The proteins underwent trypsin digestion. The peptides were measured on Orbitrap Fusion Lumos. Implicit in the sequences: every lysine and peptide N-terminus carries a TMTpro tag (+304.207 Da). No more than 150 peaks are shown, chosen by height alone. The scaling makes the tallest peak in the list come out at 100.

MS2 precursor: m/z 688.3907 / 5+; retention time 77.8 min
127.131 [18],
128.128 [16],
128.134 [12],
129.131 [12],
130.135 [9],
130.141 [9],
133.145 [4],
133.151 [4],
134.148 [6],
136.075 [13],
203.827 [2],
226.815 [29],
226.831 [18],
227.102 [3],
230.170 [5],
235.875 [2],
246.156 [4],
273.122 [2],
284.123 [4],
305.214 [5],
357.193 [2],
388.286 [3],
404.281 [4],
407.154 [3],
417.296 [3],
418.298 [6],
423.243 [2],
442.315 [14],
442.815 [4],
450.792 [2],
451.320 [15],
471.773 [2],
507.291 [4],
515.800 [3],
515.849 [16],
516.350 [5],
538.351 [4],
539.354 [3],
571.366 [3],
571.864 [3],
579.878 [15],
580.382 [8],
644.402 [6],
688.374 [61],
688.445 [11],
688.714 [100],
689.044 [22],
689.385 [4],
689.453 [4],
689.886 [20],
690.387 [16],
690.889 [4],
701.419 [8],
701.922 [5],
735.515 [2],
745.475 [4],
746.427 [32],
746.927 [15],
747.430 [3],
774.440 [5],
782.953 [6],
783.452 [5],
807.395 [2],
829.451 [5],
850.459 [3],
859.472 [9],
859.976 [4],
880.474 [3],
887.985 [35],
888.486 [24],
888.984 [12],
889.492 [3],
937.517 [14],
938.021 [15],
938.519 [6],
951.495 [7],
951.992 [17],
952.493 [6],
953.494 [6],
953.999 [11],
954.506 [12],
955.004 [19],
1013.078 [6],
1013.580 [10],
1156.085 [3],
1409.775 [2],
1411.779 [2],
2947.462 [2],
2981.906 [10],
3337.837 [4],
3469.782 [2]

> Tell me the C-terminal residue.
It is lysine (K).

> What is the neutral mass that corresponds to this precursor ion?
3436.917 Da, obtained as 5 × (m/z − 1.00728).

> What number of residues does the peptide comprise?
21 residues.

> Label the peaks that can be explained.
y(1) +K at 451.32; y(2)++ +K at 442.32; y(3)++ +F at 515.85; y(4)++ +Q at 579.88; y(5)++ +E at 644.40; y(6)++ +N at 701.42; y(7)++ +Y at 782.95; b(1) +I at 418.30; b(10)++ at 746.43; b(12)++ +PE at 859.47; b(13)++ +G at 887.99; b(14)++ +V at 937.52; y(4)-NH3++ at 571.37; y(7)-NH3++ at 774.44; internal PE at 227.10; internal PEG at 284.12; internal YNE at 407.15; Y immonium at 136.08; whole tag at 305.21; tag reporter at 127.13; tag reporter at 128.13; tag reporter at 128.13; tag reporter at 129.13; tag reporter at 130.14; tag reporter at 130.14; tag reporter at 133.15; tag reporter at 133.15; tag reporter at 134.15; y(2)++ 13C at 442.82; y(3)++ 13C at 516.35; y(4)-NH3++ 13C at 571.86; y(4)++ 13C at 580.38; y(6)++ 13C at 701.92; b(10)++ 13C at 746.93; b(10)++ 13C2 at 747.43; y(7)++ 13C at 783.45; b(12)++ 13C at 859.98; b(13)++ 13C at 888.49; b(13)++ 13C2 at 888.98; b(13)++ 13C3 at 889.49; b(14)++ 13C at 938.02; b(14)++ 13C2 at 938.52

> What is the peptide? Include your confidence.
IQLYVARDDLPEGVYNEQFKK (99%)

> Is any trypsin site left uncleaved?
2 altogether: after R7 and K20.